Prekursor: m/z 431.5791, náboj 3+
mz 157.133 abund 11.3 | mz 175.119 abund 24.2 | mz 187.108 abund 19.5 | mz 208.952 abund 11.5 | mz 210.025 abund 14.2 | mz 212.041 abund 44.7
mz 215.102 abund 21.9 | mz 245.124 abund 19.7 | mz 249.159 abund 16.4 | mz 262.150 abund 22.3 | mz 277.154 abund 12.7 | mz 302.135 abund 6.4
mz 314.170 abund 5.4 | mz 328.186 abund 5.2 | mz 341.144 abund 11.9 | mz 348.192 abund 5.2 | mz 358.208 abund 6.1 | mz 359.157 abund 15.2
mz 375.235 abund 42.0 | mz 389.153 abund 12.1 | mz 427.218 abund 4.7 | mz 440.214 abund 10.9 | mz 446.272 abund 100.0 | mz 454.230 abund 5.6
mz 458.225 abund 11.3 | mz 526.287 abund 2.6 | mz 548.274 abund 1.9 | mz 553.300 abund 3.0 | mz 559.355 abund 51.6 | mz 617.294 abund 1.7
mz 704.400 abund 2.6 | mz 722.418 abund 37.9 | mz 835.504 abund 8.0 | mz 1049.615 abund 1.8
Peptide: GSVDVLYLALSR [low]; alternatively GSVDVIYLALSR [low]
Leucine and isoleucine cannot be told apart here.
Observed mass: 1291.715 Da
Ion assignments for the leading candidate:
y1: 175.12
SV internal: 187.11
VD internal: 215.10
y2-NH3: 245.12
LY-CO internal: 249.16
y2: 262.15
LY internal: 277.15
SVD internal: 302.14
VDV internal: 314.17
DVL internal: 328.19
b4-H2O: 341.14
YLA internal: 348.19
y3-NH3: 358.21
b4: 359.16
y3: 375.24
b5-H2O: 440.21
y4: 446.27
b5: 458.23
b6-H2O: 553.30
y5: 559.36
y6: 722.42
y7: 835.50

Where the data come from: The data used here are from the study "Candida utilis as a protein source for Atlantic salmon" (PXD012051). Biological source: Salmo salar. Recorded for this sample: material: blood plasma. Protease used: trypsin. The instrument in this experiment was Q Exactive.